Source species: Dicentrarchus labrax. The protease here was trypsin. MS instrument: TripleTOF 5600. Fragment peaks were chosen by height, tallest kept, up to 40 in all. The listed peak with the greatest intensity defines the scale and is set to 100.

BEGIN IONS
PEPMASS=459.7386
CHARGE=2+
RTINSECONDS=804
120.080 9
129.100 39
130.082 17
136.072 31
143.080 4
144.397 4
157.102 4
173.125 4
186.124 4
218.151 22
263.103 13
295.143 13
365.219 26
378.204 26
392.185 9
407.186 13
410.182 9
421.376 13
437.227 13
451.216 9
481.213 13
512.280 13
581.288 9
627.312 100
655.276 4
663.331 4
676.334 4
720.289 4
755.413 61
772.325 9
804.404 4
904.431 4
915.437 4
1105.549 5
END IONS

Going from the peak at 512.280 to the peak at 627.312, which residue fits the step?
Observed 115.032, residue mass 115.027, matched to aspartate (D).

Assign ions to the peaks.
218.151 y2+ +AK, 365.219 y3+ +F, 512.280 y4+ +F, 627.312 y5+ +D, 755.413 y6+ +K, 378.204 y6++, 407.186 b3+ +YKD, 263.103 internal DF, 295.143 internal FF, 120.080 Imm-F

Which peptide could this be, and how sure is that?
YKDFFAK (98%)